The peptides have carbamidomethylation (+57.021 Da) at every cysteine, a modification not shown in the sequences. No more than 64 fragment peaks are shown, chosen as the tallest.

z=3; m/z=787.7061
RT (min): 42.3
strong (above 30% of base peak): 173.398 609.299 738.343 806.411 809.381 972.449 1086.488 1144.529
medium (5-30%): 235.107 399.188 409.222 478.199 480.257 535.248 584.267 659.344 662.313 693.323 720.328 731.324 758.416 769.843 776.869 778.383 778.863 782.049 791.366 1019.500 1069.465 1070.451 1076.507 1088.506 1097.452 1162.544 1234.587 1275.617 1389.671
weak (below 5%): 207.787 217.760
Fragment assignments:
mz,ion
409.22,y3 +YAR
480.26,y4 +A
609.30,y5 +E
738.34,y6 +E
809.38,y7 +A
972.45,y8 +Y
1086.49,y9 +N
659.34,b6
806.41,b7 +F
1162.54,b11
1275.62,b12 +L
1389.67,b13 +N
720.33,y6-18
791.37,y7-18
1069.47,y9-17
769.84,y14-17^2
1144.53,b11-18
235.11,YA internal
399.19,PDSV internal
584.27,PDGSLN internal
693.32,PDSVFF internal
Matches: {"LPDSVFFPDGSLNYAEEAYAR": 0.99}
PTMs: none
Formula: C108H153N25O35
Monoisotopic mass: 2360.0961 Da
Intensity explained: 73%
Bonds covered: 10 of 20
Protein: Acetyl-coenzyme A synthetase (acsA3, A0A0D8FSF9)
Residues: 75-95
Measured neutral mass: 2360.096 Da
Order taken from the database: L1-F6, P8-S11, Y19-R21

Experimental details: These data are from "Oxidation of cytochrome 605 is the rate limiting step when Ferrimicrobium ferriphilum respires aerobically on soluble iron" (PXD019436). The material is from Ferrimicrobium acidiphilum DSM 19497. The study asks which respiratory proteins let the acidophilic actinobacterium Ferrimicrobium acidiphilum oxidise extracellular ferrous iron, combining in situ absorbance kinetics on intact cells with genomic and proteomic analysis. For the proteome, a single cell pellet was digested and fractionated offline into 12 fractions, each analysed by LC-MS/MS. The sample: run type: fraction series; strain: DSM 19497; material: cells; fraction: basic reverse phase fraction 10. Proteolysis: trypsin. The mass spectrometer used was Orbitrap Fusion, with HCD as the fragmentation method.